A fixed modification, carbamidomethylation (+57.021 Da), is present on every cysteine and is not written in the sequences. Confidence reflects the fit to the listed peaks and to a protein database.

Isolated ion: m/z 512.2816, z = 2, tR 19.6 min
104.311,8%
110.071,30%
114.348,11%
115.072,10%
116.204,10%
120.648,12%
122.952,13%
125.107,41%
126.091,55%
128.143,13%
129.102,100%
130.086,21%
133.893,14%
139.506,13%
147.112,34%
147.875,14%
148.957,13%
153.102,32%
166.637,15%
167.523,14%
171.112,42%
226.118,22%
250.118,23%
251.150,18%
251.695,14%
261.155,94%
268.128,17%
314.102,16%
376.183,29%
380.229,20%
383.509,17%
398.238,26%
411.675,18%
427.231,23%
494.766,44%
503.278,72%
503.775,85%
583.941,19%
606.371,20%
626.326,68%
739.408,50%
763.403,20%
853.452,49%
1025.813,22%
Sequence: [Acetyl]-KNIIHDNK 0.90
Elemental formula: C44H74N14O14 | Precursor error: -2.2 ppm | Share of listed intensity explained: 61% | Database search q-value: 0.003 | Protein match: Small ribosomal subunit protein bS20 (rpsT, A5FA35) | Residues: 61-68
Peaks accounted for: immonium H (110.071), y1-H2O (129.102), y1-NH3 (130.086), y1 (147.112), b1 (171.112), internal-IH (251.150), y2 (261.155), b2-NH3 (268.128), y3 (376.183), b3-H2O (380.229), b3 (398.238), y7 2+ (427.231), p-H2O 2+ (503.278), p-NH3 2+ (503.775), y5 (626.326), y6 (739.408), b6 (763.403), y7 (853.452)

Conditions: The analysed material came from Flavobacterium johnsoniae UW101. Experimental condition: strain: UW101; extract: SDS-PAGE gel bands, trypsin digest. Enzyme used for proteolysis: trypsin. Spectrometer: Orbitrap Fusion Lumos.